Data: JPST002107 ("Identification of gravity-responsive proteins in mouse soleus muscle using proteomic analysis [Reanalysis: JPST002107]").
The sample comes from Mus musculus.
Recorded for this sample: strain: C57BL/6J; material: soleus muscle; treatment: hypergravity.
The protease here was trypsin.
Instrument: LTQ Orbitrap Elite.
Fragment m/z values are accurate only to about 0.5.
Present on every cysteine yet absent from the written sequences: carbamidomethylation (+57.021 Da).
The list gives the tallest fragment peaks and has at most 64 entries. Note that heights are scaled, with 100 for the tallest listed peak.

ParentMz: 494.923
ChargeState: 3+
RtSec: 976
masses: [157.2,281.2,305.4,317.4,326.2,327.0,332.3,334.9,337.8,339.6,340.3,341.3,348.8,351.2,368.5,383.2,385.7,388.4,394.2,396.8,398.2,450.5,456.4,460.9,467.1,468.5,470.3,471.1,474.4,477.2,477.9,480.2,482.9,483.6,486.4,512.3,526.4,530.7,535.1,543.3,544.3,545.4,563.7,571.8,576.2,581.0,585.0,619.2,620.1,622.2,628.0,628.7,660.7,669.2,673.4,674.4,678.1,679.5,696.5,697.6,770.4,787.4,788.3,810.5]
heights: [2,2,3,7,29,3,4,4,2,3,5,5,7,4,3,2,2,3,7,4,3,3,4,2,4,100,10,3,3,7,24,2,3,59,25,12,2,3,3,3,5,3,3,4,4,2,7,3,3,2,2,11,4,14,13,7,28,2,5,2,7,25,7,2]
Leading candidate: none found
Observed mass: 1481.747 Da